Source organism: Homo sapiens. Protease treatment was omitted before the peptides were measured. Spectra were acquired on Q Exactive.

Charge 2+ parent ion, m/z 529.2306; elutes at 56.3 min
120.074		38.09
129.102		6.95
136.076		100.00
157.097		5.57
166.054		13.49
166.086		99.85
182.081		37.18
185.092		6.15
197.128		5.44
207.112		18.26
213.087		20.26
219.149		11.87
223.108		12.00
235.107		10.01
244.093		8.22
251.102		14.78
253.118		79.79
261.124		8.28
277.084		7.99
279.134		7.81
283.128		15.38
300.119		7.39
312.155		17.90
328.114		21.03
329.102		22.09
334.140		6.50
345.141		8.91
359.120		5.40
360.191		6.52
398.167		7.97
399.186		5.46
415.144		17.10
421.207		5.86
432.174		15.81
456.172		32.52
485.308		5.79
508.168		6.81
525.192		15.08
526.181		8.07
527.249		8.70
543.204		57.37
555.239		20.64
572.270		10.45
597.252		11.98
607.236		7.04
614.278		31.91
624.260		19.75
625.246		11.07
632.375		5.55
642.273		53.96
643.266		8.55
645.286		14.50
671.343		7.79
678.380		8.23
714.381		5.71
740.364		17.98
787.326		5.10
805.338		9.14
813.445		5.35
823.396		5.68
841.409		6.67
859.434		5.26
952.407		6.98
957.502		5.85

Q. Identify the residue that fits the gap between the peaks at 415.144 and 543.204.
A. Here the gap is 128.060, a match for glutamine (Q) with its residue mass of 128.059.

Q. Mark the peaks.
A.
136.08: imm. Y
157.10: a2
166.09: y1
185.09: b2
213.09: internal-PD
223.11: internal-YS-CO
235.11: y2-H2O
244.09: internal-DQ
251.10: internal-YS
253.12: y2
300.12: b3
328.11: internal-PDD
359.12: internal-DDQ
398.17: y3-H2O
415.14: b4
456.17: internal-PDDQ
525.19: b5-H2O
526.18: b5-NH3
543.20: b5
555.24: internal-PDDQV
614.28: a6
624.26: b6-H2O
625.25: b6-NH3
642.27: b6
787.33: b7-H2O
805.34: b7
952.41: y8-H2O

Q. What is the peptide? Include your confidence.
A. SPDDQVYSF
How sure: very high